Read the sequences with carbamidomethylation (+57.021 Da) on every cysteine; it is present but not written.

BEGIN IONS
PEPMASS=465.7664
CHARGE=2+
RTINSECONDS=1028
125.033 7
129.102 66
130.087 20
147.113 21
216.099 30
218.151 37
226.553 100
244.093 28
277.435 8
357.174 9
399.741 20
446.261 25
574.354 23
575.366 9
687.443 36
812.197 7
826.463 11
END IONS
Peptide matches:
  NELKVEAK	near certain
PTMs: none; Formula: C40H71N11O14; Bonds covered: 5 of 7; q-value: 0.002; Organism: Fervidobacterium changbaicum; Order not shown by the fragments: N1-E2, V5-E6
Fragment ions:
y_1 +K 147.113
y_2 +A 218.151
y_4 +VE 446.261
y_5 +K 574.354
y_6 +L 687.443
b_2 +NE 244.093
b_3 +L 357.174
y_1-H2O 129.102
y_1-NH3 130.087
y_7-H2O++ 399.741
a_2 216.099

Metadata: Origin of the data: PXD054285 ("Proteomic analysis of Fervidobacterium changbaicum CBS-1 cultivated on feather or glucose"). Species sampled: Fervidobacterium changbaicum. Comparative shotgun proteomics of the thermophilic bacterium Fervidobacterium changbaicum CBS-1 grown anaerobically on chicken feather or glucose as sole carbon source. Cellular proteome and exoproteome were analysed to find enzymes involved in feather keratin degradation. The sample: strain: CBS-1; genome: CP026721. Protease for the digest: trypsin. Note that the instrument was Orbitrap Exploris 480.